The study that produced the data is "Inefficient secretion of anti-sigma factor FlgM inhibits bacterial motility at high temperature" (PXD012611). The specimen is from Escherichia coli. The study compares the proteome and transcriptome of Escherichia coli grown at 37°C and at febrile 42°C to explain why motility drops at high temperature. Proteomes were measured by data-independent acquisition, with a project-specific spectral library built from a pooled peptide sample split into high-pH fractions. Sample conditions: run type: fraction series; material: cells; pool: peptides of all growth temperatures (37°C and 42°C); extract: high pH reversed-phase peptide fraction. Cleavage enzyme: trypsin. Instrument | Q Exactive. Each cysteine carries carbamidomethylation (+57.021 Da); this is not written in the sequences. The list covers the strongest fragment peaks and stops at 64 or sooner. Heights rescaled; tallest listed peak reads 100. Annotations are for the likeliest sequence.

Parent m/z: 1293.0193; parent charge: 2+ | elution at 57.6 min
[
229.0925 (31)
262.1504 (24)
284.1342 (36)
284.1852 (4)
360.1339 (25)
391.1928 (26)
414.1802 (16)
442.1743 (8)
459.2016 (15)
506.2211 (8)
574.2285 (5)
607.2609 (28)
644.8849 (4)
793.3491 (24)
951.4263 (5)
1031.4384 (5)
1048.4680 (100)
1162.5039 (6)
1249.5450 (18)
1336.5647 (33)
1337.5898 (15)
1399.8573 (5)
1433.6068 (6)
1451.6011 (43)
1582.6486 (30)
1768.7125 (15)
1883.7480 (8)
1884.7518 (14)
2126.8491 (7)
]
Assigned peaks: 262.15 (y2) | 391.19 (y3) | 506.22 (y4) | 607.26 (y5) | 793.35 (y6) | 951.43 (y8) | 1048.47 (y9) | 1162.50 (y10) | 1249.55 (y11) | 1336.56 (y12) | 1451.60 (y13) | 1582.65 (y14) | 1768.71 (y15) | 1883.75 (y16) | 2126.85 (y18) | 229.09 (b3) | 360.13 (b4) | 459.20 (b5) | 574.23 (b6) | 1031.44 (y9-NH3) | 1433.61 (y13-H2O) | 442.17 (b5-NH3) | 1884.75 (y16 13C)
Top hit: GGNMVDQDWMDSSNPGTWTDESR
Confidence: secure
Molecular formula: C105H153N31O42S2 | Calculated monoisotopic mass: 2584.0231 Da | Precursor error: +0.4 ppm | Explained intensity: 86% | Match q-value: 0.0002 | Protein: Protease 7 (ompT, P58603) | Species: Escherichia coli